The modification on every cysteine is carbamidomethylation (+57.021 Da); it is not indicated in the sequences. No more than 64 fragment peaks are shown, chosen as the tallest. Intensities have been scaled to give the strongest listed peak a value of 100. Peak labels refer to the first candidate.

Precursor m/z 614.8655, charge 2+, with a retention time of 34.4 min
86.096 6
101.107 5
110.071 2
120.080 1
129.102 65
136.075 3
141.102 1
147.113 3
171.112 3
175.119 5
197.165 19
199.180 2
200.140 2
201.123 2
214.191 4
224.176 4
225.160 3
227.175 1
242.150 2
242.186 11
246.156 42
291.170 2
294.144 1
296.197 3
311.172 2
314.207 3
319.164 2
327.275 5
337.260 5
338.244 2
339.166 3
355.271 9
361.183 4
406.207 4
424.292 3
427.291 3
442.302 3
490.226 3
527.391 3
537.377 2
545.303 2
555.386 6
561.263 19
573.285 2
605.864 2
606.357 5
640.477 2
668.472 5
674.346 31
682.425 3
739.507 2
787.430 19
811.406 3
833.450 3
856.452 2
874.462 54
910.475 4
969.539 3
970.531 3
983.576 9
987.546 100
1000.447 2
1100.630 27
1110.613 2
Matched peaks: Imm-L/I 86.096, a1 101.107, y1 175.119, int. IL-CO 199.180, int. LS 201.123, a2 214.191, b2-H2O 224.176, b2-NH3 225.160, int. IL 227.175, b2 242.186, y2 246.156, int. ILS-H2O 296.197, int. ILS 314.207, a3 327.275, b3-H2O 337.260, b3-NH3 338.244, b3 355.271, y3 361.183, b4-H2O 424.292, int. ILSL 427.291, b4 442.302, y4 490.226, a5 527.391, b5-H2O 537.377, b5 555.386, y5 561.263, precursor-H2O(2+) 605.864, precursor-NH3(2+) 606.357, a6 640.477, b6 668.472, y6 674.346, b7 739.507, y7 787.430, y8-H2O 856.452, y8 874.462, y9-H2O 969.539, b9 983.576, y9 987.546, y10 1100.630
Interpretation: KILSLIAEDAR
Assignment confidence: near certain
Modifications: none | Formula: C54H97N15O17 | Theoretical neutral mass: 1227.7187 Da | Mass error: -1.8 ppm | Intensity explained: 75% | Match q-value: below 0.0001

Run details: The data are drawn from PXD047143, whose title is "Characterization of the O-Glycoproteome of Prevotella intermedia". The origin of the sample is Prevotella intermedia ATCC 25611 = DSM 20706. Sample details: strain: ATCC 25611. Proteins were proteolysed with trypsin. The instrument used was Orbitrap Fusion Lumos.